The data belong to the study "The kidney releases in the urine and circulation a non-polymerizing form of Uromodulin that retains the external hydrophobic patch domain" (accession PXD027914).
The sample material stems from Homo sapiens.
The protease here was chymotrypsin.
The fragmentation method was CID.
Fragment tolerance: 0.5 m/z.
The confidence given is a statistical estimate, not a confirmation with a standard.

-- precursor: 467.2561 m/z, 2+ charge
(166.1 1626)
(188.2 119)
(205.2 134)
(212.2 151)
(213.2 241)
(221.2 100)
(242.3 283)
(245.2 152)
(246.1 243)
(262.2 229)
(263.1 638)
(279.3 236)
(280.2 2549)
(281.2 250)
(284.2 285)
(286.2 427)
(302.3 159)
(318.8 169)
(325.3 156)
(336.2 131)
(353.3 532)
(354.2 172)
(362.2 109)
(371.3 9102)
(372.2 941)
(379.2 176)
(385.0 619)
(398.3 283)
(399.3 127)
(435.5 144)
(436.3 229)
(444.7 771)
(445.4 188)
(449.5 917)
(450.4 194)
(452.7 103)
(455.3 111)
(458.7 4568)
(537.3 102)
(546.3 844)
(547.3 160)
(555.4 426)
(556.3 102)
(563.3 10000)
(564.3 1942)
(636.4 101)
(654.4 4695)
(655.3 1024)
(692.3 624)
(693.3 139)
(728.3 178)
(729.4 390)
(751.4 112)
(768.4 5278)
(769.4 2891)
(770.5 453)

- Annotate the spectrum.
  y5 = 563.3, b3 = 371.3, b7 = 768.4, b6 = 654.4, prec-H2O^2 = 458.7, b7 iso1 = 769.4, y2 = 280.2, y5 iso1 = 564.3, y1 = 166.1, b6 iso1 = 655.3, b3 iso1 = 372.2, y5-NH3 = 546.3, y2-NH3 = 263.1, y6 = 692.3, b3-H2O = 353.3, b5 = 555.4, b2 = 242.3, y2-H2O = 262.2, y5-NH3 iso1 = 547.3, y6 iso1 = 693.3, b5 iso1 = 556.3

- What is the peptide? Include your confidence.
  KIEPSVNF - 99%